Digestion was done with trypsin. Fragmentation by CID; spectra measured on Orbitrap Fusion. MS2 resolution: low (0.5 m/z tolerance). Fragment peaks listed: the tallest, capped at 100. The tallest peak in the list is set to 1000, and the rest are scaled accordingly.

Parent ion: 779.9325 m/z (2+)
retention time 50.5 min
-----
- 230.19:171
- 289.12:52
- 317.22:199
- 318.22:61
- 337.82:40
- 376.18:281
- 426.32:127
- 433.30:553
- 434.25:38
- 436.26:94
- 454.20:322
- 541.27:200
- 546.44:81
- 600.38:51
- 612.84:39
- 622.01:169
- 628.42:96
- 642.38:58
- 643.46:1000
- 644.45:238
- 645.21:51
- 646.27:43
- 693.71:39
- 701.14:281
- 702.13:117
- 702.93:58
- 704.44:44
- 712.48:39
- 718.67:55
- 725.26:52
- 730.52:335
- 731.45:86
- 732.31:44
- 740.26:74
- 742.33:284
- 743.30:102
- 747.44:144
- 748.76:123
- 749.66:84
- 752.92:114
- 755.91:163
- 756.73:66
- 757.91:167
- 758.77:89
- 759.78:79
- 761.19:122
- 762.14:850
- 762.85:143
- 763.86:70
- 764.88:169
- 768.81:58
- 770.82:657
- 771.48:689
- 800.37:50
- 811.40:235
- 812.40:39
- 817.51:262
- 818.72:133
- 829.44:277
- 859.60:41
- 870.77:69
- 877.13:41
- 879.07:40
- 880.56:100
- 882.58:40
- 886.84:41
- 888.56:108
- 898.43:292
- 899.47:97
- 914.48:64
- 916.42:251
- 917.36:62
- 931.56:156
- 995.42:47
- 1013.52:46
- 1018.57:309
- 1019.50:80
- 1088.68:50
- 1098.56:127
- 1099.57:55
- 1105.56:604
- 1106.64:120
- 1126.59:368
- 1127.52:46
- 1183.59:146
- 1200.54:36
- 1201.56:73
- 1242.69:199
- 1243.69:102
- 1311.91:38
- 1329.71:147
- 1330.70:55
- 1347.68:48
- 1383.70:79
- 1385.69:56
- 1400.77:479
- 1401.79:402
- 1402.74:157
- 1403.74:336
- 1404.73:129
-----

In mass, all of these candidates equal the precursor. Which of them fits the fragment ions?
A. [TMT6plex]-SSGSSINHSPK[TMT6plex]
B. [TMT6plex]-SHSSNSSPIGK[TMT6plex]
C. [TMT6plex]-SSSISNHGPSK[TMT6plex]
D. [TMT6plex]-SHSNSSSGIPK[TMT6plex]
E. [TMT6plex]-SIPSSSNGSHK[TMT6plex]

Best fit: B

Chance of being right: 99%
Peak identities:
m/z 643.46: y4
m/z 770.82: prec-H2O++
m/z 1105.56: y9
m/z 433.30: y2
m/z 1126.59: b9
m/z 730.52: y5
m/z 454.20: b2
m/z 1018.57: y8
m/z 898.43: b7-H2O
m/z 742.33: b5
m/z 376.18: y1
m/z 829.44: b6
m/z 817.51: y6
m/z 916.42: b7
m/z 644.45: y4 13C
m/z 811.40: b6-H2O
m/z 541.27: b3
m/z 317.22: b1
m/z 1242.69: y10
m/z 622.01: y10++
m/z 931.56: y7
m/z 1183.59: b10
m/z 1098.56: a9
m/z 426.32: a2
m/z 1106.64: y9 13C
m/z 1243.69: y10 13C
m/z 743.30: b5 13C
m/z 899.47: b7-H2O 13C
m/z 628.42: b4
m/z 436.26: b2-H2O
m/z 731.45: y5 13C
m/z 546.44: y3
m/z 1019.50: y8 13C
m/z 914.48: y7-NH3
m/z 917.36: b7 13C
m/z 725.26: b5-NH3
m/z 289.12: a1
m/z 600.38: a4
m/z 1088.68: y9-NH3
m/z 995.42: b8-H2O
m/z 1127.52: b9 13C
m/z 1013.52: b8
m/z 712.48: y5-H2O
m/z 434.25: y2 13C